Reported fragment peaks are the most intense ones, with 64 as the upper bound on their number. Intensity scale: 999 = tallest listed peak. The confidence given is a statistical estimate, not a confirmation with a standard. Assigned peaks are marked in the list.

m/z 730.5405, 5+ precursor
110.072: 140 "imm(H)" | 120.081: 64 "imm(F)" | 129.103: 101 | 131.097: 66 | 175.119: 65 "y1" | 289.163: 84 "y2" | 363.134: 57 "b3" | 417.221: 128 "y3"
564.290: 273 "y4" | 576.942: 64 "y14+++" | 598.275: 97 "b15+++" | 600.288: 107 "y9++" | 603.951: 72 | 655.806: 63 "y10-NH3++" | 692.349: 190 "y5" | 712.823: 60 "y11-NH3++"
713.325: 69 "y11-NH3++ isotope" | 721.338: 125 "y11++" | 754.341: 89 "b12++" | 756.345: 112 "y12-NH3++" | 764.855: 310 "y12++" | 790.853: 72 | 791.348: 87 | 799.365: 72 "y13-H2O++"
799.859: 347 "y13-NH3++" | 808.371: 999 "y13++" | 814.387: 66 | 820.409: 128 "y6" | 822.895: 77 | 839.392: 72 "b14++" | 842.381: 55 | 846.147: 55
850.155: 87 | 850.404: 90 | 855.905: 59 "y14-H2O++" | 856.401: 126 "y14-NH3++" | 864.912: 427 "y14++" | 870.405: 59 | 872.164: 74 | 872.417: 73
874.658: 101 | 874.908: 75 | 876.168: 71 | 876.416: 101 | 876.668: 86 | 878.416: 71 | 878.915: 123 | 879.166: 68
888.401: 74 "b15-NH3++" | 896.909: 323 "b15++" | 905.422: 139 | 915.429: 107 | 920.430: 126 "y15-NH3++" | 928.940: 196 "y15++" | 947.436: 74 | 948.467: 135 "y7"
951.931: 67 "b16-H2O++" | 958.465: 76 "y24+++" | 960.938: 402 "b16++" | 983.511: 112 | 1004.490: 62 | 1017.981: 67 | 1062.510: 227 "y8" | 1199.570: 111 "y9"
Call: M[Oxidation]SQFEHLSNRFNLGDQLSSNQHNQQQFQNR (confidence 0.99)
Modified residues: oxidation on M1; Theoretical neutral mass: 3647.6672 Da; Explained intensity: 73%; Neutral mass: 3647.666 Da

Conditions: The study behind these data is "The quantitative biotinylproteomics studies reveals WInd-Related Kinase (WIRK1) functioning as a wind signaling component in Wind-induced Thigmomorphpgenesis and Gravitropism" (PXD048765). The specimen is from Arabidopsis thaliana. The sample: material: aerial parts; treatment: wind 4 m/s for 5 min; genotype: MKK2-TurboID transgenic. Spectra were acquired on Orbitrap Fusion Lumos.